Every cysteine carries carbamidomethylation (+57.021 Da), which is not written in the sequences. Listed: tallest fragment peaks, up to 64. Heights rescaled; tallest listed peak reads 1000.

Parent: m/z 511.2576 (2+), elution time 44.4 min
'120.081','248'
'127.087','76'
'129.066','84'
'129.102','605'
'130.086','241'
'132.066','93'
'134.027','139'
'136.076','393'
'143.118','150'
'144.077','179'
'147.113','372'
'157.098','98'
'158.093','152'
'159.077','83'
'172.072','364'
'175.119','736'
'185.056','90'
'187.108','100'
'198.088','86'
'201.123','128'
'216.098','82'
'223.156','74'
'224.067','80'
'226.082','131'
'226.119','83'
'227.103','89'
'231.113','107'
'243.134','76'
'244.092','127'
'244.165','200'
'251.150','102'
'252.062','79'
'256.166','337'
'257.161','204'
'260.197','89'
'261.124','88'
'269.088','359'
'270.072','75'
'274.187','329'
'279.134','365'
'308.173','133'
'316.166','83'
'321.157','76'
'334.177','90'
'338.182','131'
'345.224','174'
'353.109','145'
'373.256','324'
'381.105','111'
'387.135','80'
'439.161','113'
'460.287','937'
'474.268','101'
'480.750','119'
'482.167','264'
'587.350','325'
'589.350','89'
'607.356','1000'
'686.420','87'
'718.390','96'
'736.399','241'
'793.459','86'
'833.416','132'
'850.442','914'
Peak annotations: 175.119 [y1]; 274.187 [y2]; 373.256 [y3]; 460.287 [y4]; 607.356 [y5]; 736.399 [y6]; 850.442 [y7]; 172.072 [b1]; 158.093 [y1-17]; 257.161 [y2-17]; 589.350 [y5-18]; 718.390 [y6-18]; 833.416 [y7-17]; 269.088 [b2-17]; 144.077 [a1]; 187.108 [internal-SV]; 216.098 [internal-NE-28]; 226.082 [internal-NE-18]; 244.092 [internal-NE]; 316.166 [internal-FSV-18]; 334.177 [internal-FSV]; 120.081 [imm(F)]
Peptide candidates:
#1 (+43.01)-QNEFSVVR	99%
Monoisotopic mass: 1020.4989 Da | Precursor error: +1.7 ppm | Bonds covered: 7 of 7 | Source protein: Sorting nexin-6 (SNX6, Q9UNH7) | Position in protein: 61-68 | Measured neutral mass: 1020.501 Da

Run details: Sample source (organism): Homo sapiens. Conditions of this sample: clinical group: histologically normal; time: adult; material: CD4+ T cells; extract: basic reversed-phase peptide fractionation; method: basic reversed-phase fractionation, LTQ Orbitrap Elite; fraction: 19. Cleaved with trypsin. Fragmentation type: HCD.